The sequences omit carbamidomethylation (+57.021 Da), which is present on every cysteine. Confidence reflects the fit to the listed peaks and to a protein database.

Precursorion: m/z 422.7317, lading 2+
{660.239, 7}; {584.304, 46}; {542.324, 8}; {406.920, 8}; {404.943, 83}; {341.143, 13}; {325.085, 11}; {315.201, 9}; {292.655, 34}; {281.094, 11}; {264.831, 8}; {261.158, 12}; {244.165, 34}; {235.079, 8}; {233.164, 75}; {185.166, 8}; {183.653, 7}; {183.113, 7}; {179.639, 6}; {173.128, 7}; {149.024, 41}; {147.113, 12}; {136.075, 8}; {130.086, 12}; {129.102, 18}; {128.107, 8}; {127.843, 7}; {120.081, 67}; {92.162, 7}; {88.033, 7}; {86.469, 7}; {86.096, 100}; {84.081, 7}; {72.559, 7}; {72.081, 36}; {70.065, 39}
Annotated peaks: 147.11 = y1, 244.17 = y2, 315.20 = y3, 584.30 = y6, 292.66 = y6^2+, 261.16 = b2, 129.10 = y1-18, 130.09 = y1-17, 233.16 = a2, 341.14 = int. PGDA, 70.07 = immonium P, 84.08 = immonium K-17, 86.10 = immonium L/I, 120.08 = immonium F
Ranked matches:
* FIPGDAPK - fairly confident, 95%
Modified residues: none; Molecular formula: C40H61N9O11; Precursor error: -0.2 ppm; Bonds covered: 4 of 7; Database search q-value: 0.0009; Order not fixed by the main ion series: F1-I2, P3-D5

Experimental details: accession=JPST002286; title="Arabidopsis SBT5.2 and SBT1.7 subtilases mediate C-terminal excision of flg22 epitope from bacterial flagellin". Sample details: organism: Arabidopsis thaliana; strain: Columbia; material: native 2D gel piece of submerged culture medium; genotype: wild type; medium: B5 liquid medium with 1% sucrose; extract: in-gel Lys-C/trypsin digest; in-gel activity: highest active spot. Enzymatic digestion was performed using trypsin. The peptide ions were fragmented by HCD; the mass spectrometer was Q Exactive.